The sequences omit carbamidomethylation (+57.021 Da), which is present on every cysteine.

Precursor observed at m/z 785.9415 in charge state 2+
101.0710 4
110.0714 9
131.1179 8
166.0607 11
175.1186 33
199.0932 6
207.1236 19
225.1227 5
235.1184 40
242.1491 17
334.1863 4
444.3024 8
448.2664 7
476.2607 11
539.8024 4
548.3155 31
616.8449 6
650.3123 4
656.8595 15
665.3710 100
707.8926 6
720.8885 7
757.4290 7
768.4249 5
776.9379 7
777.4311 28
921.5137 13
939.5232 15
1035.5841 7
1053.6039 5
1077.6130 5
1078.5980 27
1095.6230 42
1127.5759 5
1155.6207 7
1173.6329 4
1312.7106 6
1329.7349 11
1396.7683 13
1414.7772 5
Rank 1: LQPHPQLSPEIRR, 99%
Modifications: none
Theoretical neutral mass: 1569.8740 Da
Explained intensity: 82%
Bond coverage: 6 of 12
Source protein: Bystin (BYSL, Q13895)
Protein positions: 407-419
Species: Homo sapiens
Observed mass: 1569.868 Da
Assigned peaks: 175.1186 (y1) | 444.3024 (y3) | 757.4290 (y6) | 1095.6230 (y9) | 548.3155 (y9^2+) | 616.8449 (y10^2+) | 1329.7349 (y11) | 665.3710 (y11^2+) | 242.1491 (b2) | 476.2607 (b4) | 1127.5759 (b10) | 1396.7683 (b12) | 1077.6130 (y9-18) | 1078.5980 (y9-17) | 539.8024 (y9-17^2+) | 1312.7106 (y11-17) | 656.8595 (y11-17^2+) | 720.8885 (y12-17^2+) | 225.1227 (b2-17) | 448.2664 (a4) | 776.9379 (p-18^2+) | 777.4311 (p-17^2+) | 207.1236 (internal PH-28) | 235.1184 (internal PH) | 101.0710 (immonium Q) | 110.0714 (immonium H)

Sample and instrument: The specimen is from Homo sapiens. The study maps arginine methylation sites across the human proteome in HEK293 cells. Methyl-arginine peptides were enriched from lysates prepared with guanidine hydrochloride or RIPA buffer in two experiments, each fractionated into 14 fractions. SILAC experiments compared knockdown of PRMT1, PRMT4 or PRMT5, or treatment with an EPZ PRMT inhibitor, against control cells at proteome and methyl-peptide level. The sample: strain: HEK293; material: cells; extract: total proteome; method: SILAC labelling; fraction: 02. The peptides come from proteins digested with trypsin. Fragmentation = HCD.